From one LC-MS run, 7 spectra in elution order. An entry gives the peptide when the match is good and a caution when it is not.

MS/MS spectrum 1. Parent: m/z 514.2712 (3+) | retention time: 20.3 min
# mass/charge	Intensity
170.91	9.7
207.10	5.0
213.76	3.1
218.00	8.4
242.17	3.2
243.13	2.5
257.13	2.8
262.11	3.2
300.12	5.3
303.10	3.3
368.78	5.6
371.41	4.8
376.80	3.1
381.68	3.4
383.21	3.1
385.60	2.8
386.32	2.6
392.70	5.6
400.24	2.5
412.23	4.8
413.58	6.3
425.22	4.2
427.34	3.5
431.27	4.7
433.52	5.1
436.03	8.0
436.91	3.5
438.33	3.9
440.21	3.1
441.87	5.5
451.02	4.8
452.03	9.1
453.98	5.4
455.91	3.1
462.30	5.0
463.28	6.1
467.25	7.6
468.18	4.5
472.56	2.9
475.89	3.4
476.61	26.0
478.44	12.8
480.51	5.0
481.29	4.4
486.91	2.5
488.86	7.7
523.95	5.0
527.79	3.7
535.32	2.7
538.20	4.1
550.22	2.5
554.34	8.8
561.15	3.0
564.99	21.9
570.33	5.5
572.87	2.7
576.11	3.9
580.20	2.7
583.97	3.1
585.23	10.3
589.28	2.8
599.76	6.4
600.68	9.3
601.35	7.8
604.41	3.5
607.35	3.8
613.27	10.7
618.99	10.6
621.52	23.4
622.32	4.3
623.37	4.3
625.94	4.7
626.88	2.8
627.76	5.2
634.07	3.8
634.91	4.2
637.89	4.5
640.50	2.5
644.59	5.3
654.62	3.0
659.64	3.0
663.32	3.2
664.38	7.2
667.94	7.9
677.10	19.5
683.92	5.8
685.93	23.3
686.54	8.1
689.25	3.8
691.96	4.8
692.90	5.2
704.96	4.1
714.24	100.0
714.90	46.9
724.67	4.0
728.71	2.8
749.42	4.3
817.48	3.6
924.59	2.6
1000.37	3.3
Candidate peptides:
1. IGEIKEET(fo)TSHLR (0.50)
2. IGEIKEETTS(fo)HLR (0.25)
3. IGEIKEETT(fo)SHLR (0.15)
The doubt is over which residue is modified.
What each peak is (top candidate): {"425.22": "y(3) +HLR", "613.27": "y(5) +TS", "1000.37": "y(8) +EET(fo)", "564.99": "y(9)(2+) +K", "621.52": "y(10)(2+) +I", "685.93": "y(11)(2+) +E", "714.24": "y(12)(2+) +G", "476.61": "y(12)(3+)", "170.91": "b(2) +IG", "300.12": "b(3) +E", "677.10": "y(11)-H2O(2+) or y(11)-NH3(2+)"}

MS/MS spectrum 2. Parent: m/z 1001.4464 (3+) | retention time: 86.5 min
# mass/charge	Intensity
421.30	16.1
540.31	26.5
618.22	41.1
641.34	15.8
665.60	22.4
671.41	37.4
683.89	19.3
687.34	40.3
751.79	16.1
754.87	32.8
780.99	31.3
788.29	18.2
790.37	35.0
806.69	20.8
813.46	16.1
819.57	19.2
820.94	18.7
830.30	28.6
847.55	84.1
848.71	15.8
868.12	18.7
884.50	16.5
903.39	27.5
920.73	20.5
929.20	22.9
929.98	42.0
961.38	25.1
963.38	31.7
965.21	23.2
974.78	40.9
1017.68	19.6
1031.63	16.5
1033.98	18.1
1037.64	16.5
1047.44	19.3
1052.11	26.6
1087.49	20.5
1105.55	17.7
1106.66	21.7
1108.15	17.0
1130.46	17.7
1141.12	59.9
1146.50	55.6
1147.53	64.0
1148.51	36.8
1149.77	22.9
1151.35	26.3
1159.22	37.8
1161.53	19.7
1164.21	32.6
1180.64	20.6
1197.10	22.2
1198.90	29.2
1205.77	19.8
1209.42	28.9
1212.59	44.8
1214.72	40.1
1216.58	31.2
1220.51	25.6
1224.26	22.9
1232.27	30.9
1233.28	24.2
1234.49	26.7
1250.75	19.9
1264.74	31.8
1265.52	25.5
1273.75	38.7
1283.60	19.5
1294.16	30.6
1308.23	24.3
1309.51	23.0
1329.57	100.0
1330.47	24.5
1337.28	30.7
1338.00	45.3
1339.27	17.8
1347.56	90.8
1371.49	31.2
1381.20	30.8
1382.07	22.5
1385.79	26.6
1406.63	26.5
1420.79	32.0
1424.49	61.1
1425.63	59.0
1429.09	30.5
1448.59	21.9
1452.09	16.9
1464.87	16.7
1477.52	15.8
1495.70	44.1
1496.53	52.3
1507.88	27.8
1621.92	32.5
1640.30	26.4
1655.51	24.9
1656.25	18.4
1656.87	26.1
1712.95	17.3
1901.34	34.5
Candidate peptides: no confident match

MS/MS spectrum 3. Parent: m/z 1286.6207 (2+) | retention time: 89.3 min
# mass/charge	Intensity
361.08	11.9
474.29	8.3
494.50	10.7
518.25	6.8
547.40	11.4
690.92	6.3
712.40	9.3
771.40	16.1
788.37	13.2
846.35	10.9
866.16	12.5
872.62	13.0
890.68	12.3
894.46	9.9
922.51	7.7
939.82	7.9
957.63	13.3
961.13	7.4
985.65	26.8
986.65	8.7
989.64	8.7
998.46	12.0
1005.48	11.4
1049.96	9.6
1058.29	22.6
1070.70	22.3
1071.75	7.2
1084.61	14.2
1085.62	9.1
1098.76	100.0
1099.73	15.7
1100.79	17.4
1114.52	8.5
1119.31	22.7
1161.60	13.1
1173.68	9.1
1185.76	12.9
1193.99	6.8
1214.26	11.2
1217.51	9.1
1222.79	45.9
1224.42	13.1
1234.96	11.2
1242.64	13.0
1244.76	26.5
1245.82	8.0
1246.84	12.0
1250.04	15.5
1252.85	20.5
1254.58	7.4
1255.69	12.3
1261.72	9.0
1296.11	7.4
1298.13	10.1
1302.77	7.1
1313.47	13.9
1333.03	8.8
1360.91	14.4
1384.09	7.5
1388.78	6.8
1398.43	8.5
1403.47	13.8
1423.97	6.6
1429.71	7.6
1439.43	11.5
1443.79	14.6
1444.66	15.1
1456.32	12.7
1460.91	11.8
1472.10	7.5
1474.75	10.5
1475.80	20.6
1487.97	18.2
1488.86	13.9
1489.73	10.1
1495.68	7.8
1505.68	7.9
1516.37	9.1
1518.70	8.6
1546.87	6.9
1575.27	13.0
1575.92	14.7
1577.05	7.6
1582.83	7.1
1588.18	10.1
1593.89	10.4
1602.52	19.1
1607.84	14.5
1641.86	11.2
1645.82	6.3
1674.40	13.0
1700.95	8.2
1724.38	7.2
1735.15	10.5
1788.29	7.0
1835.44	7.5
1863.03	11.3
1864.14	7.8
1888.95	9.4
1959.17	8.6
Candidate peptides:
1. (fo)-GMTRPLSTLISSSQSC(cam)QYTLDAK (0.65)
2. GMT(fo)RPLSTLISSSQSC(cam)QYTLDAK (0.10)
The doubt is over which residue is modified.
What each peak is (top candidate): {"547.40": "y(5)", "998.46": "y(8) +C(cam)QY", "1474.75": "y(13)", "1700.95": "y(15) +LI", "1888.95": "y(17) +ST", "474.29": "b(4)", "771.40": "b(7) +PLS", "872.62": "b(8) +T", "985.65": "b(9) +L", "1098.76": "b(10) +I", "1185.76": "b(11) +S", "1487.97": "b(14) +SSQ", "1863.03": "b(17) +SC(cam)Q", "1254.58": "b(12)-H2O", "1255.69": "b(12)-NH3", "957.63": "a(9)", "1070.70": "a(10)", "1546.87": "a(15)", "986.65": "b(9) 13C", "1099.73": "b(10) 13C", "1488.86": "b(14) 13C", "1864.14": "b(17) 13C"}

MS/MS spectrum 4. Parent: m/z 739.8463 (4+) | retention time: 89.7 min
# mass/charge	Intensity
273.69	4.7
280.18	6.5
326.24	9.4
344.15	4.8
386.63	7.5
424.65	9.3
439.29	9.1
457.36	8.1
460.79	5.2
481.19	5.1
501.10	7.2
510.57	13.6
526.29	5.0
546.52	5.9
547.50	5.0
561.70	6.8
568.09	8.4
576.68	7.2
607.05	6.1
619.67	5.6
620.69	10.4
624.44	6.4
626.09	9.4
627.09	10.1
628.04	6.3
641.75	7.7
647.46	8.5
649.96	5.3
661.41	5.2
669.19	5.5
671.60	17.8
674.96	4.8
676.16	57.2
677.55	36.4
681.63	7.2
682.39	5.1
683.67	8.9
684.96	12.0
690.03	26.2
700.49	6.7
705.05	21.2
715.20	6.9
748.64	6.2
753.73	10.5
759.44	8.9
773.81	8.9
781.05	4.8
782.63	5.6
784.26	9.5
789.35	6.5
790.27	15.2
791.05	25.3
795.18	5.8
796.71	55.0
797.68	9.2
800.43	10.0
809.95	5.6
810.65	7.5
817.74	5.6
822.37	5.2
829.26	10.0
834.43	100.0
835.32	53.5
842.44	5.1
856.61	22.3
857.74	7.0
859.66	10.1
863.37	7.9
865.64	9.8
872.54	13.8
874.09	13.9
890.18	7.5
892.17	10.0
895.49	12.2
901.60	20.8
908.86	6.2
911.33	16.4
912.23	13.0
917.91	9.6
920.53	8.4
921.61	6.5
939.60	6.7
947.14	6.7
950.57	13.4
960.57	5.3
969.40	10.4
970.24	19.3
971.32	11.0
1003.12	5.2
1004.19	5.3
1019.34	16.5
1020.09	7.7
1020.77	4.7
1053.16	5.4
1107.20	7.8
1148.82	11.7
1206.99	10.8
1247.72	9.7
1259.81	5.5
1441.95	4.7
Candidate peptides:
1. (fo)-IDSLLENDRQQTHMLDVMQDHFSR (0.70)
2. IDS(fo)LLENDRQQTHMLDVMQDHFSR (0.10)
The doubt is over which residue is modified.
Species: Homo sapiens
What each peak is (top candidate): {"273.69": "y(4)(2+)", "661.41": "y(5) +D", "789.35": "y(6) +Q", "920.53": "y(7) +M", "510.57": "y(8)(2+) +V", "568.09": "y(9)(2+) +D", "1247.72": "y(10) +L", "690.03": "y(11)(2+) +M", "753.73": "y(18)(3+)", "796.71": "y(19)(3+) +E", "834.43": "y(20)(3+) +L", "344.15": "b(3) +(fo)-IDS", "457.36": "b(4) +L", "790.27": "b(13)(2+)", "969.40": "b(16)(2+) +MLD", "1148.82": "b(19)(2+) +VMQ", "326.24": "b(3)-H2O", "439.29": "b(4)-H2O", "911.33": "b(8)-NH3", "1019.34": "y(8) or b(17)(2+)"}

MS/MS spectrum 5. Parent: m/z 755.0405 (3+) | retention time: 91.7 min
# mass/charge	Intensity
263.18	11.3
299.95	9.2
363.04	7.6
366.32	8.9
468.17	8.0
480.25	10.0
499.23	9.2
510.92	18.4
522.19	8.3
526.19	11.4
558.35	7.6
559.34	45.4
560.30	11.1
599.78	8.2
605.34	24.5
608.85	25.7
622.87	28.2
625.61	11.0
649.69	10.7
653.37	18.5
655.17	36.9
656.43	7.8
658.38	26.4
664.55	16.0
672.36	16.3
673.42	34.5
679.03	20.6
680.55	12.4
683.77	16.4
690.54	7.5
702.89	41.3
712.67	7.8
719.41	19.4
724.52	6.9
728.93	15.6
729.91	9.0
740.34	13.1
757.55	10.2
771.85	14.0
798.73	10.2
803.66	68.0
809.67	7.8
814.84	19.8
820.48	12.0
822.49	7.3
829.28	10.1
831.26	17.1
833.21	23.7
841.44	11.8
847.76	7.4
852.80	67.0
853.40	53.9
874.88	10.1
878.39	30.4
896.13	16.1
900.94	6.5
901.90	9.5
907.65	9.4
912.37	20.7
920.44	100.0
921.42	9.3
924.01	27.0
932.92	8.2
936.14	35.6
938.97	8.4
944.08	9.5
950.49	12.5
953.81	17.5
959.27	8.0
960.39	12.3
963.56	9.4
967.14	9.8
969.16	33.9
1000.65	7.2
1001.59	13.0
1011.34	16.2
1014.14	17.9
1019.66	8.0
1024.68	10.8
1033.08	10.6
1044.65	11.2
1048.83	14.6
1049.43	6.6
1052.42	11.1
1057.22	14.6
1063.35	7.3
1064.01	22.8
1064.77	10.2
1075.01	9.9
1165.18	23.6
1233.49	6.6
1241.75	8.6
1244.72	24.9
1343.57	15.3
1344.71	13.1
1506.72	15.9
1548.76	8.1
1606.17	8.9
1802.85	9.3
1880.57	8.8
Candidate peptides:
1. (fo)-KLGQSLDC(cam)NAEVYVVPWEK (0.55)
2. KLGQS(fo)LDC(cam)NAEVYVVPWEK (0.15)
The doubt is over which residue is modified.
What each peak is (top candidate): {"559.34": "y(4)", "658.38": "y(5) +V", "757.55": "y(6) +V", "920.44": "y(7) +Y", "1019.66": "y(8) +V", "969.16": "y(16)(2+)", "655.17": "b(6)", "1044.65": "b(9) +DC(cam)N", "558.35": "b(10)(2+) +A", "1244.72": "b(11) +E", "622.87": "b(11)(2+)", "1343.57": "b(12) +V", "672.36": "b(12)(2+)", "1506.72": "b(13) +Y", "803.66": "b(14)(2+) +V", "852.80": "b(15)(2+) +V", "901.90": "b(16)(2+) +P", "740.34": "y(6)-NH3", "1001.59": "y(8)-H2O", "896.13": "y(15)-H2O(2+)", "912.37": "b(8)-H2O", "560.30": "y(4) 13C", "921.42": "y(7) 13C", "1344.71": "b(12) 13C"}

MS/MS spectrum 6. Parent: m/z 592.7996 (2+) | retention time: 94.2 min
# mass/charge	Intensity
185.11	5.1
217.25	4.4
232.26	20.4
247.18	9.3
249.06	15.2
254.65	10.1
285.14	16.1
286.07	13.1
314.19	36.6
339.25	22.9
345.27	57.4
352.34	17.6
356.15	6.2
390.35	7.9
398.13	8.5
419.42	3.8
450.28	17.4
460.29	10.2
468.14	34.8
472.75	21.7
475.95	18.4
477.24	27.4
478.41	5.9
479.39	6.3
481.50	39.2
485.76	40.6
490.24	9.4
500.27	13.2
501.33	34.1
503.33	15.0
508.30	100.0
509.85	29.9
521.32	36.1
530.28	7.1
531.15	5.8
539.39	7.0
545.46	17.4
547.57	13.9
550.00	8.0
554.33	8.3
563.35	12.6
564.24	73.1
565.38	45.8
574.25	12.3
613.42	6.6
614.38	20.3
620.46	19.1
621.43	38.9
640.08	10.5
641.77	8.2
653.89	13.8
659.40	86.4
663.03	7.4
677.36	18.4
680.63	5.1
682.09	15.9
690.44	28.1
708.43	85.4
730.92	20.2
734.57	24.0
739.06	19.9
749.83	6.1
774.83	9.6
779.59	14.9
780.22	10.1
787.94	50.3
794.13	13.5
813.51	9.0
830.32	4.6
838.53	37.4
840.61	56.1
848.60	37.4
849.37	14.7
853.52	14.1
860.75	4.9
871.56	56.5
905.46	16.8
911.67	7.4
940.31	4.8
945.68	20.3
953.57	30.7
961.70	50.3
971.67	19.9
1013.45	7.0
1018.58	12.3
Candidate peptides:
1. (fo)-VGEYSLYIGR (0.85)
Formula: C54H81N13O17
Species: Homo sapiens
What each peak is: {"232.26": "y(2) +GR", "345.27": "y(3) +I", "508.30": "y(4) +Y", "621.43": "y(5) +L", "708.43": "y(6) +S", "871.56": "y(7) +Y", "185.11": "b(2) +(fo)-VG", "314.19": "b(3) +E", "477.24": "b(4) +Y", "564.24": "b(5) +S", "677.36": "b(6) +L", "953.57": "b(8) +YI", "490.24": "y(4)-H2O", "690.44": "y(6)-H2O", "853.52": "y(7)-H2O", "659.40": "b(6)-H2O", "478.41": "b(4) 13C"}

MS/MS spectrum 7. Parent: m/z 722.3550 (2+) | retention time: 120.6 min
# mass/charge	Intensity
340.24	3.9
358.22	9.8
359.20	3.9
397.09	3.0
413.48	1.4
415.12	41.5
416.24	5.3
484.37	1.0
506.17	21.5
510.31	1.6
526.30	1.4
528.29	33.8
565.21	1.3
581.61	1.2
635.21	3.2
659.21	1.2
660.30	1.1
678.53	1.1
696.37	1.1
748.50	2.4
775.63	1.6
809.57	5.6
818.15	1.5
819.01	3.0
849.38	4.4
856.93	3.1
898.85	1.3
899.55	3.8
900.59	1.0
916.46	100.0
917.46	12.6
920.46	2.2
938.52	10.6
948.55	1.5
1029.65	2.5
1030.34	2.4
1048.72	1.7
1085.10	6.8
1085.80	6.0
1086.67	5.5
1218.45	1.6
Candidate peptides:
1. LTTVIPPSEEQTE (0.80)
What each peak is: {"506.17": "y(4)", "635.21": "y(5) +E", "916.46": "y(8) +PPS", "1029.65": "y(9) +I", "415.12": "b(4)", "528.29": "b(5) +I", "809.57": "b(8) +PPS", "938.52": "b(9) +E", "397.09": "b(4)-H2O", "920.46": "b(9)-H2O", "416.24": "b(4) 13C", "917.46": "y(8) 13C"}

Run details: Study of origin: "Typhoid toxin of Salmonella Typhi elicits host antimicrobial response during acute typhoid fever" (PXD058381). Biological source: Homo sapiens. Experimental condition: material: blood plasma, immunodepleted of 14 abundant proteins. Digestion was done with trypsin. How were the spectra acquired? On LTQ Orbitrap Elite, using CID. Fragment tolerance: 0.5 m/z.